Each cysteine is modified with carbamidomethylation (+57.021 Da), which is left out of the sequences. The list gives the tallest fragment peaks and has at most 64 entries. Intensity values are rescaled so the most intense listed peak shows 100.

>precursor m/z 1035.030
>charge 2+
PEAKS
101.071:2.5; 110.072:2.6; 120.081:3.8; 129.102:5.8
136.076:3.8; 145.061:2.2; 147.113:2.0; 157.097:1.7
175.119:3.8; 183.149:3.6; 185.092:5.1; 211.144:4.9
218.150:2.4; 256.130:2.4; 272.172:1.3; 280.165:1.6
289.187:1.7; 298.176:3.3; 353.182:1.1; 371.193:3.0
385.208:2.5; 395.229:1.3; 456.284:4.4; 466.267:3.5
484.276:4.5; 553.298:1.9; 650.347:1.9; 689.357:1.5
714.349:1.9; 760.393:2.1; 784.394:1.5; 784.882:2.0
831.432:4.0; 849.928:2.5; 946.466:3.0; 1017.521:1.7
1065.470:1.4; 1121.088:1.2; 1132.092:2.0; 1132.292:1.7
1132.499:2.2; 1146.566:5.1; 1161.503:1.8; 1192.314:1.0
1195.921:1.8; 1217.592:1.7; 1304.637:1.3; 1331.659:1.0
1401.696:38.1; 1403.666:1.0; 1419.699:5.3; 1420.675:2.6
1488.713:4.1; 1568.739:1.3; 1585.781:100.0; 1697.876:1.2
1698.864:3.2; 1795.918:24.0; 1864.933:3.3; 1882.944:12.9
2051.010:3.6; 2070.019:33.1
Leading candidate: VSSPLPSPSALSDAANSQAAAK
Match probability: 0.99
Calculated mass: 2068.0437 Da
Matched intensity: 75%
Bonds covered: 14 of 21
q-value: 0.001
From protein: GATA zinc finger domain containing 2B (GATAD2B, A0A8V1AI23)
Residues: 513-534
Protein's organism: Gallus gallus
Measured neutral mass: 2068.045 Da
Order not fixed by the main ion series: V1-S2, P6-S7, S9-A10, L11-S12, N16-A19
Assignments:
| m/z | ion |
|---|---|
| 101.071 | immonium Q |
| 129.102 | y1-H2O |
| 147.113 | y1 |
| 157.097 | int(SP-CO) |
| 183.149 | int(PL-CO) |
| 185.092 | int(SP) |
| 211.144 | int(PL) |
| 218.150 | y2 |
| 256.130 | b3-H2O |
| 280.165 | int(SPL-H2O) |
| 289.187 | y3 |
| 298.176 | int(SPL) |
| 353.182 | b4-H2O |
| 371.193 | b4 |
| 385.208 | int(SSPL) |
| 395.229 | int(SPLP) |
| 456.284 | a5 |
| 466.267 | b5-H2O |
| 484.276 | b5 |
| 553.298 | int(PSPSAL) |
| 650.347 | b7-H2O |
| 689.357 | y7 |
| 760.393 | y8 |
| 784.394 | y17-H2O++ |
| 784.882 | y17-NH3++ |
| 831.432 | y9 |
| 849.928 | y18++ |
| 946.466 | y10 |
| 1146.566 | y12 |
| 1304.637 | y14 |
| 1401.696 | y15 |
| 1585.781 | y17 |
| 1698.864 | y18 |
| 1795.918 | y19 |
| 1864.933 | y20-H2O |
| 1882.944 | y20 |

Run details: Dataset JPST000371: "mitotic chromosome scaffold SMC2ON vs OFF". The sample was prepared from Gallus gallus. Conditions of this sample: material: mitotic chromosome scaffold; silac mix: SMC2 on versus SMC2 off. Proteins were proteolysed with trypsin. MS/MS acquired on LTQ Orbitrap Velos.